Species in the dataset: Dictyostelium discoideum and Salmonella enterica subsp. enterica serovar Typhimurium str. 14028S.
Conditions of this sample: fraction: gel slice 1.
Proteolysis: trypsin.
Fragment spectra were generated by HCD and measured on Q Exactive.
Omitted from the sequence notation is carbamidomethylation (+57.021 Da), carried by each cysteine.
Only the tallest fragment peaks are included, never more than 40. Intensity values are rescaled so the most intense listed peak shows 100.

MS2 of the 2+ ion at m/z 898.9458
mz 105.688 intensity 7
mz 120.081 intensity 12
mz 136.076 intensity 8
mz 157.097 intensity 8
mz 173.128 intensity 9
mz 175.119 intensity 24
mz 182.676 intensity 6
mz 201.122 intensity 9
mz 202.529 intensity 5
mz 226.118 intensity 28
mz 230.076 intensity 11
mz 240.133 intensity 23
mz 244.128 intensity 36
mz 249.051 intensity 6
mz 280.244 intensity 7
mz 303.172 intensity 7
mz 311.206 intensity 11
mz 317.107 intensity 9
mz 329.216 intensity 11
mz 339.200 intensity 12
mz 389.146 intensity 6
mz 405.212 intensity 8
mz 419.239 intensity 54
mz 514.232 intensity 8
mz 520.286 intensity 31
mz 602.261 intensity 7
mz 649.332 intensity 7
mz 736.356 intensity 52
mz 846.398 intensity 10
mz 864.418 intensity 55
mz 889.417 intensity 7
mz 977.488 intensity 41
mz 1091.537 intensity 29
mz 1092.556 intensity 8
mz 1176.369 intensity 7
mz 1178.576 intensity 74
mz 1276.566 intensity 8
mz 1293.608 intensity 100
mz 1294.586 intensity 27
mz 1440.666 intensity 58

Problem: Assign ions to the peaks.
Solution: 175.119 -> y1 +R, 419.239 -> y3 +PF, 520.286 -> y4 +T, 649.332 -> y5 +E, 736.356 -> y6 +S, 864.418 -> y7 +Q, 977.488 -> y8 +L, 1091.537 -> y9 +N, 1178.576 -> y10 +S, 1293.608 -> y11 +D, 1440.666 -> y12 +F, 157.097 -> b2 +VG, 244.128 -> b3 +S, 846.398 -> y7-H2O, 1276.566 -> y11-NH3, 226.118 -> b3-H2O, 339.200 -> b4-H2O, 173.128 -> internal SL-CO, 201.122 -> internal SL, 317.107 -> internal DSN, 405.212 -> internal GSLF, 120.081 -> imm(F)

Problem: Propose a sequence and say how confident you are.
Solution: VGSLFDSNLQSETPFR
Reliability: near certain, 99%
Close rivals: none